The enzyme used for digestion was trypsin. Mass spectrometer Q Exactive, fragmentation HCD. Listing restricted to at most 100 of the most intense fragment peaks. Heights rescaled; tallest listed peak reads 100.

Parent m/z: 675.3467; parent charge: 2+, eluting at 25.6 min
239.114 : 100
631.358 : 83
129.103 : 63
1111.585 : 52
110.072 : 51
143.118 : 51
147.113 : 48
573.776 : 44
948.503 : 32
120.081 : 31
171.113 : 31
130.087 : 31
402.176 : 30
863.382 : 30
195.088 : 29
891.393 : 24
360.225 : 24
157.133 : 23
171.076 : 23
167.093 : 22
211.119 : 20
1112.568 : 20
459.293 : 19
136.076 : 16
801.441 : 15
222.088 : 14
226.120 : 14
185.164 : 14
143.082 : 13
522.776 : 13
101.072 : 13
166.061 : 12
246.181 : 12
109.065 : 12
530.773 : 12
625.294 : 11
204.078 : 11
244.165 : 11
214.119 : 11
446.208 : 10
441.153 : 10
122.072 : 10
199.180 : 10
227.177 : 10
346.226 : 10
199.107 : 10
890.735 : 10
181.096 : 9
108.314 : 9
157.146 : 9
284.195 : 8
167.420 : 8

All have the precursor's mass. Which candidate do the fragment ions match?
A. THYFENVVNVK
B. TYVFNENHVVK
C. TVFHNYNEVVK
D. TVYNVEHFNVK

THYFENVVNVK, option A. Matched b and y fragment ions: 11 for A, 3 for B, 2 for C and 3 for D.

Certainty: near certain, 99%
Fragment ions:
ion	m/z
y1	147.11
y2	246.18
y3	360.23
y4	459.29
y7	801.44
y8	948.50
y9	1111.59
b2	239.11
b3	402.18
b7	891.39
b7²⁺	446.21
y1-H2O	129.10
y1-NH3	130.09
a2	211.12
internal NV	214.12
imm(H)	110.07
imm(F)	120.08
imm(Y)	136.08